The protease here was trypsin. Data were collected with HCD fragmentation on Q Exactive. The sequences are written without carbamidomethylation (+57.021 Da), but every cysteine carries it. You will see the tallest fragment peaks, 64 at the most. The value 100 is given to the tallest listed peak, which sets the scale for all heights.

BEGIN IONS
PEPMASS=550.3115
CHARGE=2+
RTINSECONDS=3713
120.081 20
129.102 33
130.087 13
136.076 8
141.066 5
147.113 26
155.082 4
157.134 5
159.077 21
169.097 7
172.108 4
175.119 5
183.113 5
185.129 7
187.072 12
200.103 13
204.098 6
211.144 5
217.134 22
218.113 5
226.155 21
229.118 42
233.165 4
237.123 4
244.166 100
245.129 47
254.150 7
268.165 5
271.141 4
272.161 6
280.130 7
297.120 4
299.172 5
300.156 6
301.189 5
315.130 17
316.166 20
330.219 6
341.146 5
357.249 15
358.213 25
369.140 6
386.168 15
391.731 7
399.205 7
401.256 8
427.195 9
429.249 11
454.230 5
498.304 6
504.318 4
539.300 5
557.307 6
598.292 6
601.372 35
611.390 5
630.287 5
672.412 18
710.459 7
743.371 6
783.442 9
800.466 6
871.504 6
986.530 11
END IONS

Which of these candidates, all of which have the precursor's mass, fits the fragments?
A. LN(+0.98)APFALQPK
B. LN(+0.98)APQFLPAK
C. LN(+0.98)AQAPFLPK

C fits best. How many b and y ions match? 7 for A, 6 for B and 13 for C.

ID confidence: 0.99
Peak assignments:
147.113 → y1
244.166 → y2
357.249 → y3
504.318 → y4
601.372 → y5
301.189 → y5++
672.412 → y6
800.466 → y7
871.504 → y8
986.530 → y9
229.118 → b2
300.156 → b3
743.371 → b7
129.102 → y1-H2O
130.087 → y1-NH3
226.155 → y2-H2O
783.442 → y7-NH3
272.161 → a3
159.077 → int. N(+0.98)A-CO
169.097 → int. AP
172.108 → int. AQ-CO
187.072 → int. N(+0.98)A
200.103 → int. AQ
211.144 → int. LP
217.134 → int. PF-CO
245.129 → int. PF
271.141 → int. AQA
315.130 → int. N(+0.98)AQ
316.166 → int. APF
358.213 → int. PFL
386.168 → int. N(+0.98)AQA
429.249 → int. APFL
120.081 → imm(F)